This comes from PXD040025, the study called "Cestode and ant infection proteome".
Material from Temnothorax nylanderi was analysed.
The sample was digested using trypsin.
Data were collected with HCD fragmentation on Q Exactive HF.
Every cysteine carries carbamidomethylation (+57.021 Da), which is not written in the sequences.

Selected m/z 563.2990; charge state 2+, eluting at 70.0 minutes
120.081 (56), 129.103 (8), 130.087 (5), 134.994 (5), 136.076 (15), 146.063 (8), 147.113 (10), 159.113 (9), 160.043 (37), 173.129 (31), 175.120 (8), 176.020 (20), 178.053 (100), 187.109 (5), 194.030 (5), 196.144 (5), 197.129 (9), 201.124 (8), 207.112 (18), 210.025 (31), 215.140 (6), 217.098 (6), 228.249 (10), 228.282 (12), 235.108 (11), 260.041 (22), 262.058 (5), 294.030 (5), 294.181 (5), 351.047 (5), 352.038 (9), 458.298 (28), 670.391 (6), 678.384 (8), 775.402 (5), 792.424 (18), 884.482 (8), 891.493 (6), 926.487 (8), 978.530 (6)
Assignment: FSVNGYPTLK
Confidence: secure, 99%
Lower-ranked matches: none
Mods: none; Formula: C53H80N12O15; Calculated mass: 1124.5866 Da; Precursor neutral mass: 1124.583 Da; Stretches of unproven order: G5-Y6, P7-L9
Fragment assignments:
120.081 56 imm. F
129.103 8 y1-H2O
130.087 5 y1-NH3
134.994 5 unknown
136.076 15 imm. Y
146.063 8 unknown
147.113 10 y1
159.113 9 unknown
160.043 37 unknown
173.129 31 unknown
175.120 8 unknown
176.020 20 unknown
178.053 100 unknown
187.109 5 unknown
194.030 5 unknown
196.144 5 unknown
197.129 9 unknown
201.124 8 unknown
207.112 18 a2
210.025 31 unknown
215.140 6 unknown
217.098 6 b2-H2O
228.249 10 unknown
228.282 12 unknown
235.108 11 b2
260.041 22 unknown
262.058 5 unknown
294.030 5 unknown
294.181 5 unknown
351.047 5 unknown
352.038 9 unknown
458.298 28 y4
670.391 6 unknown
678.384 8 y6
775.402 5 y7-NH3
792.424 18 y7
884.482 8 unknown
891.493 6 y8
926.487 8 unknown
978.530 6 y9